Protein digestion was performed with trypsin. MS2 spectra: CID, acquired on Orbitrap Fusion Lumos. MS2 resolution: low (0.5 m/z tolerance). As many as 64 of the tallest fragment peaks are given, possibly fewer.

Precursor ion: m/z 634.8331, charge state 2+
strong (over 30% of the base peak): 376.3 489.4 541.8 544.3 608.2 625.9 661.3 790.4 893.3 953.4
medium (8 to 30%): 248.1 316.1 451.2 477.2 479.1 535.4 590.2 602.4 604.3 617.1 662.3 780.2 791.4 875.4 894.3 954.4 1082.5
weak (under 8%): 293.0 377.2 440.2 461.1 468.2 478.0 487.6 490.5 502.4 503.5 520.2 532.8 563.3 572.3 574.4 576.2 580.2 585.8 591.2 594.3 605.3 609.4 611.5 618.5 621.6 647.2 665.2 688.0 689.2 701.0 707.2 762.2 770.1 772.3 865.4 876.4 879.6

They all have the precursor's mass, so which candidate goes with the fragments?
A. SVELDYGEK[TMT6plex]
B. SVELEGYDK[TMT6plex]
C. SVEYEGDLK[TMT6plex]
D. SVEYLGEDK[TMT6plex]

C fits best. Tally of matched b and y ions: 10 for A, 8 for B, 16 for C and 10 for D.

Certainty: firm
Explained peaks: [(376.3, "y1"), (489.4, "y2"), (604.3, "y3"), (661.3, "y4"), (790.4, "y5"), (953.4, "y6"), (477.2, "y6(2+)"), (1082.5, "y7"), (541.8, "y7(2+)"), (316.1, "b3"), (479.1, "b4"), (608.2, "b5"), (665.2, "b6"), (780.2, "b7"), (893.3, "b8"), (461.1, "b4-H2O"), (590.2, "b5-H2O"), (647.2, "b6-H2O"), (762.2, "b7-H2O"), (875.4, "b8-H2O"), (580.2, "a5"), (865.4, "a8"), (625.9, "prec-H2O(2+)"), (377.2, "y1+i"), (490.5, "y2+i"), (605.3, "y3+i"), (662.3, "y4+i"), (791.4, "y5+i"), (876.4, "b8-H2O+i"), (894.3, "b8+i"), (954.4, "y6+i")]